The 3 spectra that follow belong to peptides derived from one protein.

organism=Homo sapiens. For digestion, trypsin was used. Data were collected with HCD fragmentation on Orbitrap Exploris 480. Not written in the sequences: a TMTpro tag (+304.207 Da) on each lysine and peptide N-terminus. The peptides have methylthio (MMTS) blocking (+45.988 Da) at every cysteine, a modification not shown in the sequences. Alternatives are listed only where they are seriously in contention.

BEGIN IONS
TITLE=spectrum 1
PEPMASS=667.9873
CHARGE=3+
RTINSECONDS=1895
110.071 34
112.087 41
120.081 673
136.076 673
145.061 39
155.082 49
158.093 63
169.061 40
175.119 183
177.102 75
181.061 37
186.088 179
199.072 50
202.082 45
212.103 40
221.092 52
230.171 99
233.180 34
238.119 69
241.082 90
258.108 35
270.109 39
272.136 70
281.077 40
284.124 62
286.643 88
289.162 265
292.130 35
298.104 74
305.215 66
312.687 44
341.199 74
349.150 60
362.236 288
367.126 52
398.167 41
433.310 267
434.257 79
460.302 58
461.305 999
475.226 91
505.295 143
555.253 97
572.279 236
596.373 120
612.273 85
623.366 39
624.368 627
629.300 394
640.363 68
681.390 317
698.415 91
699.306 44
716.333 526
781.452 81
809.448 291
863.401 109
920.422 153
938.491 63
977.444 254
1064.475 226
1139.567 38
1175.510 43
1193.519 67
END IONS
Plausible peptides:
1. GVYGQESGGFSGPGENR	99%
Explained peaks:
mz,ion
175.119,y1+
289.162,y2+
475.226,y4+
238.119,y4++
572.279,y5+
286.643,y5++
629.300,y6+
716.333,y7+
863.401,y8+
920.422,y9+
977.444,y10+
1064.475,y11+
1193.519,y12+
362.236,b1+
461.305,b2+
624.368,b3+
681.390,b4+
809.448,b5+
938.491,b6+
1139.567,b9+
158.093,y1-NH3+
272.136,y2-NH3+
555.253,y5-NH3+
612.273,y6-NH3+
699.306,y7-NH3+
1175.510,y12-H2O+
433.310,a2+
596.373,a3+
781.452,a5+
145.061,internal-SG
155.082,internal-GP
186.088,internal-GQ
202.082,internal-SGG
212.103,internal-GPG
221.092,internal-YG
258.108,internal-QE
284.124,internal-PGE
292.130,internal-GFS
349.150,internal-YGQ
398.167,internal-PGEN
112.087,immonium R-NH3
120.081,immonium F
136.076,immonium Y
305.215,intact tag

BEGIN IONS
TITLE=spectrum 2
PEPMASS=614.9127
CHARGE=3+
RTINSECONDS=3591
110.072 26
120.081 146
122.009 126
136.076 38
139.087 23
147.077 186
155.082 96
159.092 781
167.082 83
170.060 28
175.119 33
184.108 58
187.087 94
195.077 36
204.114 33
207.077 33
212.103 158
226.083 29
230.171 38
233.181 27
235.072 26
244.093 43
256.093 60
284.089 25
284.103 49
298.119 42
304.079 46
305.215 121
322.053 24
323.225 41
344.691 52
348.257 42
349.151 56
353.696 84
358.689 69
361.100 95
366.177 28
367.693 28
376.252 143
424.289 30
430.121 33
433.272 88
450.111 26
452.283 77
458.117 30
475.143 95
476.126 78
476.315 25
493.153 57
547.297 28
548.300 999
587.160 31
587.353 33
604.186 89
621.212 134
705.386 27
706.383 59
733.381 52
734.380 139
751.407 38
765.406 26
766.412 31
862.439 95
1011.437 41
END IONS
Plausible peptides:
1. AGDWQCPNPGCGNQ	99%
Explained peaks:
mz,ion
147.077,y1+
621.212,y6+
376.252,b1+
433.272,b2+
548.300,b3+
734.380,b4+
862.439,b5+
1011.437,b6+
244.093,y2-NH3+
450.111,y4-NH3+
604.186,y6-NH3+
348.257,a1+
706.383,a4+
155.082,internal-PG
184.108,internal-PN-CO
212.103,internal-PN
304.079,internal-PGC
361.100,internal-CPN
366.177,internal-PNPG
475.143,internal-PGCGN
159.092,immonium W
305.215,intact tag

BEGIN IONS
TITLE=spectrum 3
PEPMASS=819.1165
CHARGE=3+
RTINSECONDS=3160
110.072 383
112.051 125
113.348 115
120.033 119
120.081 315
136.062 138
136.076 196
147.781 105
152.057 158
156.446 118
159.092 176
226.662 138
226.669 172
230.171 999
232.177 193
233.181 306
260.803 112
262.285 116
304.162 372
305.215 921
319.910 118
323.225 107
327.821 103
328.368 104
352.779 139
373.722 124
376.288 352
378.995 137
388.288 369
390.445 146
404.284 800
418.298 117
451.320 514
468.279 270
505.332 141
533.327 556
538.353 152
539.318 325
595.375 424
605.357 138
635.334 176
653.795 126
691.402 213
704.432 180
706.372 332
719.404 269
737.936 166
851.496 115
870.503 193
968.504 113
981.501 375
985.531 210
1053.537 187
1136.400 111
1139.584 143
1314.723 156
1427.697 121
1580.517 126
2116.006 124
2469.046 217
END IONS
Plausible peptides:
1. VEWFDGKDFQGSK	99%
Explained peaks:
mz,ion
451.320,y1+
538.353,y2+
595.375,y3+
870.503,y5+
985.531,y6+
737.936,y8++
404.284,b1+
533.327,b2+
719.404,b3+
981.501,b5+
968.504,y6-NH3+
376.288,a1+
505.332,a2+
605.357,internal-DGK
120.081,immonium F
159.092,immonium W
305.215,intact tag

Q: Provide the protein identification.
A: RNA-binding protein EWS (EWSR1, Q01844).

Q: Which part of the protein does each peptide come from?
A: GVYGQESGGFSGPGENR (276-292), VEWFDGKDFQGSK (427-439), AGDWQCPNPGCGNQ (519-532).

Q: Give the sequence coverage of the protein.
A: Coverage by residue: 44 of 656 (7%).